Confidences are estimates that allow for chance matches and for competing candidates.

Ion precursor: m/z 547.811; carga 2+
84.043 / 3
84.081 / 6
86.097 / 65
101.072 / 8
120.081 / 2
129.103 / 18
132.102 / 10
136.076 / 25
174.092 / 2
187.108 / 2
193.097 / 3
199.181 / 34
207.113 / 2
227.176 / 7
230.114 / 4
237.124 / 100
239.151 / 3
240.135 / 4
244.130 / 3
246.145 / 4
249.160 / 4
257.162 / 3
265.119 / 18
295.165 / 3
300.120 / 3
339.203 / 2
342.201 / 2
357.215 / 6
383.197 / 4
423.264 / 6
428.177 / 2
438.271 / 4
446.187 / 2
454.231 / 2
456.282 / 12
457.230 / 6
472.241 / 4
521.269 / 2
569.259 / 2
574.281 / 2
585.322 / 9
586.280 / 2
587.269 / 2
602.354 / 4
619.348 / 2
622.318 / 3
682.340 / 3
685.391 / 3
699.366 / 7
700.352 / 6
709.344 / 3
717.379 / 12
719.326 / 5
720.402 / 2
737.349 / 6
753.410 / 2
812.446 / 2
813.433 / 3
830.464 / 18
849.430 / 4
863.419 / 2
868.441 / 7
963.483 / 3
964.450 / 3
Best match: LLDTTQKYL
Posterior probability: 0.98
Elemental formula: C50H83N11O16; Calculated mass: 1093.6019 Da; Matched intensity: 36%; Bond coverage: 5 of 8; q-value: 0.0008; Order not shown by the fragments: T4-Q6
Interpreted peaks: 132.102 [y1] | 295.165 [y2] | 423.264 [y3] | 753.410 [y6] | 868.441 [y7] | 227.176 [b2] | 342.201 [b3] | 199.181 [a2] | 446.187 [DTTQ internal] | 521.269 [TQKY internal] | 84.043 [Q-NH3 immonium] | 84.081 [K-NH3 immonium] | 86.097 [L/I immonium] | 101.072 [Q immonium] | 136.076 [Y immonium]
Probably mixed in: TYLDKVENI, charge 2, m/z 547.79; its peaks: 246.145 [y2] | 265.119 [b2] | 602.354 [y5] | 717.379 [y6] | 830.464 [y7] | 849.430 [b7] | 963.483 [b8]

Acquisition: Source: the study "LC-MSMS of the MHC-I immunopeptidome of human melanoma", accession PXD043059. Organism(s): Homo sapiens. Experimental condition: extract: MHC class I immunoprecipitated peptides. Was there a digestion step? No, the peptides were measured without protease treatment. MS used: orbitrap.